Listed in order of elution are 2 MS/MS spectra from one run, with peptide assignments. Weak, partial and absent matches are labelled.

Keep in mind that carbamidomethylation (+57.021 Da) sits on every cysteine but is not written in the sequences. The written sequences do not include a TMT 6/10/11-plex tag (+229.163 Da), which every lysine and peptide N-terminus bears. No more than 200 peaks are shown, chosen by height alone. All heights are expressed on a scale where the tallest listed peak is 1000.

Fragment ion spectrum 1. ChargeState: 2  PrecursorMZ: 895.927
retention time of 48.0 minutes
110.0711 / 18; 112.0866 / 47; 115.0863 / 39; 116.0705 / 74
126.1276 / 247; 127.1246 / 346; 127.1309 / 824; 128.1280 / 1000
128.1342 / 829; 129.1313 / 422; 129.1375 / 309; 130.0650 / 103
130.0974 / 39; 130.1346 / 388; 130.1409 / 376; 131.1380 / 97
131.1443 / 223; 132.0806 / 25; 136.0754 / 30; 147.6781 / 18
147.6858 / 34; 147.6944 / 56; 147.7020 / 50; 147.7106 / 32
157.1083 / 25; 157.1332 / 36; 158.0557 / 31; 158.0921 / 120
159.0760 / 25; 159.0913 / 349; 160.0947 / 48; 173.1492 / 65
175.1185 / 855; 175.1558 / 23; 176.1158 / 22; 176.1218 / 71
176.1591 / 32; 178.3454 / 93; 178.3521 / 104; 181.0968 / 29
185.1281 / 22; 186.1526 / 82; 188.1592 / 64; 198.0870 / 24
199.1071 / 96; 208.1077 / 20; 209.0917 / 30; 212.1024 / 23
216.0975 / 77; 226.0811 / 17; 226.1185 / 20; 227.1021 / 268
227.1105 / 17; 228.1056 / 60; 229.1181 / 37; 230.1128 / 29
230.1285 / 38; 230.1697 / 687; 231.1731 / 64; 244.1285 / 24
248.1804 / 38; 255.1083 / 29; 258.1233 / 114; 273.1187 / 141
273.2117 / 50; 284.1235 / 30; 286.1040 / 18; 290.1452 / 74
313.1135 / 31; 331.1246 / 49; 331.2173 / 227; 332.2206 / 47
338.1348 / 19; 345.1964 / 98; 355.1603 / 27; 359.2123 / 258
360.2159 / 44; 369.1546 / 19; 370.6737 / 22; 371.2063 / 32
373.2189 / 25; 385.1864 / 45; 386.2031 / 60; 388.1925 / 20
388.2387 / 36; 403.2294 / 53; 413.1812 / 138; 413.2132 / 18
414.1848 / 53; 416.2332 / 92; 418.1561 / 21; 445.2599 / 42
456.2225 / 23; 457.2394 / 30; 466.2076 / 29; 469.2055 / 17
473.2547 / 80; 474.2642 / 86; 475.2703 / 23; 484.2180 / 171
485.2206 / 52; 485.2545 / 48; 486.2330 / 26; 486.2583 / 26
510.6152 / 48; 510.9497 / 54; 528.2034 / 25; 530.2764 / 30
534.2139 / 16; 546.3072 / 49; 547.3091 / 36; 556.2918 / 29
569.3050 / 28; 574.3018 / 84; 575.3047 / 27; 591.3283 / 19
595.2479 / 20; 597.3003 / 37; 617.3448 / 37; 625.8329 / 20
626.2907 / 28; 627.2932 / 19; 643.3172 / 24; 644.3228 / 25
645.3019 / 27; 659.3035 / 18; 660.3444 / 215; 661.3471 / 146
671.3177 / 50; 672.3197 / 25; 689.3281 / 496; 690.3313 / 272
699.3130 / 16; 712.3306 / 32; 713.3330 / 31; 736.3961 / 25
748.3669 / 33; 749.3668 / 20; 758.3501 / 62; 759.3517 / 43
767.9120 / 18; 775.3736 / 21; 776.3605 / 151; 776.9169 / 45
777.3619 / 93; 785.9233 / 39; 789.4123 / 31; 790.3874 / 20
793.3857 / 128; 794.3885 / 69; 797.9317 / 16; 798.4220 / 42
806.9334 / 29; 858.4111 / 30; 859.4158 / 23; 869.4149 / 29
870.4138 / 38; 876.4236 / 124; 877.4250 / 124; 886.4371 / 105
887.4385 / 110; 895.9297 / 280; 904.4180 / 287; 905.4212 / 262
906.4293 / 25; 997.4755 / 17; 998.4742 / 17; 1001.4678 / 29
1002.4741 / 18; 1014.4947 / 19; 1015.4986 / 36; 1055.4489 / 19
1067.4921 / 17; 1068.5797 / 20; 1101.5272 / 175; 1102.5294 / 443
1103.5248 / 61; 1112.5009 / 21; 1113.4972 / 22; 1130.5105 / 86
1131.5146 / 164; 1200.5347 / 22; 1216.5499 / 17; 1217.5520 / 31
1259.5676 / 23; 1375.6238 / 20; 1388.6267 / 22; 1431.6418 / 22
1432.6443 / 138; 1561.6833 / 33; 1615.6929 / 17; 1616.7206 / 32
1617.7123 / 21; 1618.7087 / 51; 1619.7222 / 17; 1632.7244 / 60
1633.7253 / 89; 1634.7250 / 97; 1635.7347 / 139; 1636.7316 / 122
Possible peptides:
* EGGTDSQPEWALDR selected as M+1 (confidence 70%)
* EGGTDSQ[+0.9840]PEWALDR (confidence 10%)
The extra dalton could be deamidation or an isotope peak.
Marked peaks (first sequence):
ion	m/z
tag reporter	128.1280
y(1)	175.1185
tag reporter	128.1342
tag reporter	127.1309
cleaved tag	230.1697
b(5)	689.3281
y(9) isotope	1102.5294
tag reporter	129.1313
tag reporter	130.1346
tag reporter	130.1409
imm(W)	159.0913
tag reporter	127.1246
tag reporter	129.1375
b(7)	904.4180
b(5) isotope	690.3313
int PE	227.1021
b(7) isotope	905.4212
b(1)	359.2123
tag reporter	126.1276
a(1)	331.2173
tag reporter	131.1443
y(5)	660.3444
y(9)	1101.5272
int PEWA	484.2180
b(9) isotope	1131.5146
b(6)	776.3605
y(5) isotope	661.3471
y(2)-NH3	273.1187
y(13) isotope	1432.6443
int PEW	413.1812
a(7)	876.4236
a(7) isotope	877.4250
y(1)-NH3	158.0921
int WA	258.1233
y(7) isotope	887.4385
y(7)	886.4371
tag reporter	131.1380
int PE-CO	199.1071
b(6) isotope	777.3619
b(2)	416.2332
y(4)	474.2642
b(9)	1130.5105
b(4)	574.3018
b(3)	473.2547
int SQ	216.0975
y(2)	290.1452
y(1) isotope	176.1218
cleaved tag isotope	231.1731
b(6)-H2O	758.3501
y(9) 2nd isotope	1103.5248
y(3)-NH3	386.2031
int PE isotope	228.1056
y(3)	403.2294
int PEW isotope	414.1848
int PEWA isotope	485.2206
b(5)-H2O	671.3177
a(4)	546.3072
int DSQ	331.1246
imm(W) isotope	160.0947
imm(R-NH3)	112.0866
a(1) isotope	332.2206
b(1) isotope	360.2159
b(6)-H2O isotope	759.3517
a(3)	445.2599
y(7)-NH3 isotope	870.4138
int WA-CO	230.1285
int LD	229.1181
int PEWAL	597.3003
int AL-CO	157.1332
a(4) isotope	547.3091
y(8) isotope	1015.4986
a(2)	388.2387
a(6)	748.3669
int WAL	371.2063
int PEWALD	712.3306
y(10) isotope	1217.5520
int DSQ-H2O	313.1135
int PEWALD isotope	713.3330
y(4)-NH3	457.2394
int PE-H2O	209.0917
b(4)-H2O	556.2918
b(8)	1001.4678
y(7)-NH3	869.4149
b(4) isotope	575.3047
int QPE	355.1603
int WALD	486.2330
b(5)-H2O isotope	672.3197
y(5)-NH3 isotope	644.3228
y(1)-H2O	157.1083
b(7) 2nd isotope	906.4293
int GT	159.0760
y(5)-NH3	643.3172
int SQ-H2O	198.0870
y(4) isotope	475.2703
y(13)	1431.6418
int AL	185.1281
b(9)-H2O isotope	1113.4972
b(9)-H2O	1112.5009
int QP	226.1185
a(6) isotope	749.3668
y(8)	1014.4947
y(11)++	659.3035
b(8) isotope	1002.4741
y(8)-NH3	997.4755
y(10)	1216.5499
y(8)-NH3 isotope	998.4742

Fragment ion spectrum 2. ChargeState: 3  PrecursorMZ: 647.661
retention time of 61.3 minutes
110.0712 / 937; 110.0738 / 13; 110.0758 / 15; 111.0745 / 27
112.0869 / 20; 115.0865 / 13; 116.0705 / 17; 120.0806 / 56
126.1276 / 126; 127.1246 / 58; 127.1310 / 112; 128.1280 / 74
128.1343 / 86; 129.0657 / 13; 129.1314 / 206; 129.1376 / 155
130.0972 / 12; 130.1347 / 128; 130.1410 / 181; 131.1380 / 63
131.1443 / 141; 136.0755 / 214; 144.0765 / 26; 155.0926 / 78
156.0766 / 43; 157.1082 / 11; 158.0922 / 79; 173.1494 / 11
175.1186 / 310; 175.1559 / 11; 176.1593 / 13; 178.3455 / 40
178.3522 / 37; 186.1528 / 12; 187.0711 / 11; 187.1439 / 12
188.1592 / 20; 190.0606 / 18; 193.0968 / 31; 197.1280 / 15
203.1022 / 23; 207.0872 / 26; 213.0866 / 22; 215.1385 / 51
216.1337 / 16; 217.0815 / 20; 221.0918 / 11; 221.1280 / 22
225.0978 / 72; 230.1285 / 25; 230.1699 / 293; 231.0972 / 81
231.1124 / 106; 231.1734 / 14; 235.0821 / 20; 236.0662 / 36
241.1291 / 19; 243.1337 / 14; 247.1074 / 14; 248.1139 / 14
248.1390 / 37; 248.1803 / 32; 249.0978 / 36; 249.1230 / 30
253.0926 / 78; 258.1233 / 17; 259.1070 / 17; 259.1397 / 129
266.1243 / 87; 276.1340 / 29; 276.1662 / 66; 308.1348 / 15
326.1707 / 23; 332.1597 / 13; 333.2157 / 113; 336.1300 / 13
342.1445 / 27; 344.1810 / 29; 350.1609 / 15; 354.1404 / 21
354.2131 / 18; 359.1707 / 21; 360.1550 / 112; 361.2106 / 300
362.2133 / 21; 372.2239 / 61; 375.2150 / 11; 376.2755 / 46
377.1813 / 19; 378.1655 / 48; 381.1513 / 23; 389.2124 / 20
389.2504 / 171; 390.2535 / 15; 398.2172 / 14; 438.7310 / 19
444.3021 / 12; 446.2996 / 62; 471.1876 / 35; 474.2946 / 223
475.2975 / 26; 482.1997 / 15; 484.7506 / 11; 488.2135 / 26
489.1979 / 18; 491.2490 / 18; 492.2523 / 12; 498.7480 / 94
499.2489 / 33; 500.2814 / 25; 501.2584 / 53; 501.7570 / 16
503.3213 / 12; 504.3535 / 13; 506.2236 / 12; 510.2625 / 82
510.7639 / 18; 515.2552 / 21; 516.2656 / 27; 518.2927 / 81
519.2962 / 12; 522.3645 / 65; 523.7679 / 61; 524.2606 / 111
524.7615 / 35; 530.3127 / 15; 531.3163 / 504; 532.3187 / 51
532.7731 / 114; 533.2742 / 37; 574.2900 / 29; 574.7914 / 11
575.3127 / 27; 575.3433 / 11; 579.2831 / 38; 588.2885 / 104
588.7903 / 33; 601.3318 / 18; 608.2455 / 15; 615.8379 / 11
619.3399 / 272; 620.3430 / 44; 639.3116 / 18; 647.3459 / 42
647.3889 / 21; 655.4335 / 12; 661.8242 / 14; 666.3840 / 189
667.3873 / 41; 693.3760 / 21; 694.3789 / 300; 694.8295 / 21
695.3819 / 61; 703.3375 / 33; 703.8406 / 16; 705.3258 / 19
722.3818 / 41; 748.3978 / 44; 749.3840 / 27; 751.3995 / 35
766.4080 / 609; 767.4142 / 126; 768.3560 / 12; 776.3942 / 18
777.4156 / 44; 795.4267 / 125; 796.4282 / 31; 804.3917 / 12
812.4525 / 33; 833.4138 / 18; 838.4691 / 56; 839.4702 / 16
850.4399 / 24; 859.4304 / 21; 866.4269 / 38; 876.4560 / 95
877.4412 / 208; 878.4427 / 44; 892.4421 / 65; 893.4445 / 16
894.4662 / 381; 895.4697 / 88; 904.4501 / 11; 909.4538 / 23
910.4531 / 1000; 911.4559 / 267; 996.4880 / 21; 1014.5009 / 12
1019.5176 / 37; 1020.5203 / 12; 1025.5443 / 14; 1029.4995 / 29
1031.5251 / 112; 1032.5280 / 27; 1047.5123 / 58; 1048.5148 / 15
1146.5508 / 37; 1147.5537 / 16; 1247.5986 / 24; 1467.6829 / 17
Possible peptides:
* MLGYTDHQFTELTR (confidence 99%)
Marked peaks:
ion	m/z
b(6)	910.4531
imm(H)	110.0712
y(6)	766.4080
b(3)	531.3163
y(7)	894.4662
y(1)	175.1186
b(1)	361.2106
b(4)	694.3789
cleaved tag	230.1699
y(5)	619.3399
b(6) isotope	911.4559
b(2)	474.2946
imm(Y)	136.0755
y(7)-NH3	877.4412
tag reporter	129.1314
a(4)	666.3840
tag reporter	130.1410
y(3)	389.2504
tag reporter	129.1376
tag reporter	131.1443
y(2)-NH3	259.1397
tag reporter	130.1347
tag reporter	126.1276
y(6) isotope	767.4142
b(5)	795.4267
a(1)	333.2157
y(8)	1031.5251
tag reporter	127.1310
int FTE-H2O	360.1550
b(7)++	524.2606
int FT-H2O	231.1124
b(8)++	588.2885
y(7)-H2O	876.4560
y(7) isotope	895.4697
int HQ	266.1243
tag reporter	128.1343
y(4)	518.2927
int TE	231.0972
y(1)-NH3	158.0922
int DH	253.0926
tag reporter	128.1280
int DH-CO	225.0978
y(2)	276.1662
b(6)-H2O	892.4421
tag reporter	131.1380
a(2)	446.2996
y(3)-NH3	372.2239
b(4) isotope	695.3819
b(7)	1047.5123
tag reporter	127.1246
imm(F)	120.0806
b(3) isotope	532.3187
int LT	215.1385
int FTE	378.1655
y(7)-NH3 isotope	878.4427
y(5) isotope	620.3430
b(5)-H2O	777.4156
y(6)-H2O	748.3978
a(4) isotope	667.3873
b(8)-H2O++	579.2831
y(9)	1146.5508
a(7)	1019.5176
int QF-CO	248.1390
b(7)++ isotope	524.7615
b(10)-H2O++	703.3375
b(8)++ isotope	588.7903
int GY-CO	193.0968
b(5) isotope	796.4282
int FT	249.1230
int QF	276.1340
b(7)-H2O	1029.4995
int TEL	344.1810
y(6)-NH3	749.3840
y(8) isotope	1032.5280
imm(H) isotope	111.0745
y(8)++	516.2656
b(2) isotope	475.2975
y(4)-H2O	500.2814
y(10)	1247.5986
int DHQ	381.1513
int TE-CO	203.1022
int TEL-H2O	326.1707
int TE-H2O	213.0866
int FT-CO	221.1280
int TDH	354.1404
int QFT-H2O	359.1707
b(7)-H2O++	515.2552
b(1) isotope	362.2133
imm(R-NH3)	112.0869
int TD	217.0815
y(7)-H2O++	438.7310
int QFT	377.1813
int FTEL	491.2490
y(5)-H2O	601.3318
b(12)++	833.4138
y(12)	1467.6829
b(10)-H2O++ isotope	703.8406
b(6)-H2O isotope	893.4445
y(9) isotope	1147.5537
b(7) isotope	1048.5148
y(3) isotope	390.2535
int TDHQ	482.1997
int LT-H2O	197.1280
int EL	243.1337
cleaved tag isotope	231.1734
b(9)++	661.8242
int TDH-H2O	336.1300
a(7) isotope	1020.5203
y(8)-NH3	1014.5009
a(3)	503.3213
int FTEL isotope	492.2523
y(4) isotope	519.2962
b(11)-NH3++	768.3560
int LT-CO	187.1439
int QFTE	506.2236
int GY	221.0918
y(1)-H2O	157.1082

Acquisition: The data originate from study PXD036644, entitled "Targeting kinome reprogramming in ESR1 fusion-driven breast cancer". Species in the dataset: Homo sapiens and Mus musculus. The study profiles proteome, phosphoproteome and enriched kinome of estrogen receptor-positive breast cancer patient-derived xenograft tumors, including ESR1 fusion-driven models, to find kinase reprogramming that could be targeted. Tumors were compared in multiplexed TMT experiments with deep fractionation and by targeted kinobead assays. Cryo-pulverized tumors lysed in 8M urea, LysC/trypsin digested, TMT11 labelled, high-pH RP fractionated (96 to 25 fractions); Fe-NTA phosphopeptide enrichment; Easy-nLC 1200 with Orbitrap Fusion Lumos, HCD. Protease for the digest: trypsin. Fragmentation by HCD.